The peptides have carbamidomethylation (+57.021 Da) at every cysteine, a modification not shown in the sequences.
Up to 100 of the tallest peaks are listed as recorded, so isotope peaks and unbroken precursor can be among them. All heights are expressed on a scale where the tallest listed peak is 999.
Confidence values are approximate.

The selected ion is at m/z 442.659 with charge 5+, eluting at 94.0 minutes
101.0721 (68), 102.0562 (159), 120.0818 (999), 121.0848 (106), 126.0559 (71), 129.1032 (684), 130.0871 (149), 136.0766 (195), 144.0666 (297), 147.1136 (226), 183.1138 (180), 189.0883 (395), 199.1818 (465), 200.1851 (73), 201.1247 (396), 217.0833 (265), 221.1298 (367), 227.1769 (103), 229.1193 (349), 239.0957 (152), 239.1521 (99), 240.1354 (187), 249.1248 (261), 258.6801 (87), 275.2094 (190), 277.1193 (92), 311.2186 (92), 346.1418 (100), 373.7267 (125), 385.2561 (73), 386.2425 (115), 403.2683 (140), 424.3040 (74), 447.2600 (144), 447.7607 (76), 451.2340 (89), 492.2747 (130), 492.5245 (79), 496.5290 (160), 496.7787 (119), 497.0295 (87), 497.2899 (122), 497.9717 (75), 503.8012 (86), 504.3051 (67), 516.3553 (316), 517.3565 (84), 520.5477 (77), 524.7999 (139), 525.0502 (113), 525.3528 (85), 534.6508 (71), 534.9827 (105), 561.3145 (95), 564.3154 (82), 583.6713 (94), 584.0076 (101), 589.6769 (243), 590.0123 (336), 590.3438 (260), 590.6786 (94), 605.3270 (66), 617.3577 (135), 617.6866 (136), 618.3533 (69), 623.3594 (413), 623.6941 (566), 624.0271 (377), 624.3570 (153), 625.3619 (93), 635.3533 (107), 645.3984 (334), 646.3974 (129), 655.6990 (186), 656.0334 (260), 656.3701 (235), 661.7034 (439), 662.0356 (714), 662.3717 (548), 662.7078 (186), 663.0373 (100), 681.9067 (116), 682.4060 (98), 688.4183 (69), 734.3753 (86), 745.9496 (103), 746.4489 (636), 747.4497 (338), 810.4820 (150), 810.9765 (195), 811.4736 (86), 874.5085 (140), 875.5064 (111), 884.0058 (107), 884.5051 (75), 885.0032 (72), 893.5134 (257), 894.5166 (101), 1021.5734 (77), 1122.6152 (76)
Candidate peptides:
1) ILDTFEKLKDLFTELQKK - 99%
Modified residues: none
Chemical formula: C103H169N23O30
Calculated monoisotopic mass: 2208.2406 Da
Share of listed intensity explained: 62%
Source protein: Integrin alpha-L (ITGAL, P20701)
Protein's organism: Homo sapiens
Measured neutral mass: 2208.259 Da
Order not shown by the fragments: L8-K9
Interpreted peaks:
120.0818: imm. F
662.0356: y16^3 M+1
129.1032: y1-H2O
746.4489: y6
623.6941: y15^3 M+1
662.3717: y16^3 M+2
199.1818: a2
661.7034: y16^3
623.3594: y15^3
624.0271: y15^3 M+2
747.4497: y6 M+1
590.0123: y14^3 M+1
645.3984: y5
516.3553: y4
590.3438: y14^3 M+2
893.5134: y7
589.6769: y14^3
147.1136: y1
810.9765: y13^2 M+1
275.2094: y2
662.7078: y16^3 M+3
102.0562: imm. E
624.3570: y15^3 M+3
810.4820: y13^2
130.0871: y1-NH3
447.2600: y7^2
403.2683: y3
646.3974: y5 M+1
373.7267: y6^2
681.9067: y11^2
386.2425: y3-NH3
884.0058: y14^2
121.0848: imm. F M+1
227.1769: b2
745.9496: y12^2
894.5166: y7 M+1
682.4060: y11^2 M+1
561.3145: y9^2
590.6786: y14^3 M+3
258.6801: y4^2
503.8012: y8^2
811.4736: y13^2 M+2
517.3565: y4 M+1
447.7607: y7^2 M+1
884.5051: y14^2 M+1
385.2561: y3-H2O
200.1851: a2 M+1
885.0032: y14^2 M+2
101.0721: imm. Q
504.3051: y8^2 M+1

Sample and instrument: Organism of origin: Homo sapiens. Sample details: extract: whole proteome; method: triplex SILAC (light/medium/heavy), basic reversed-phase fractionation, Q Exactive; silac mix: light DMSO, medium lenalidomide 1 uM, heavy lenalidomide 10 uM; fraction: 17. Protease for the digest: trypsin. Fragmentation method: HCD.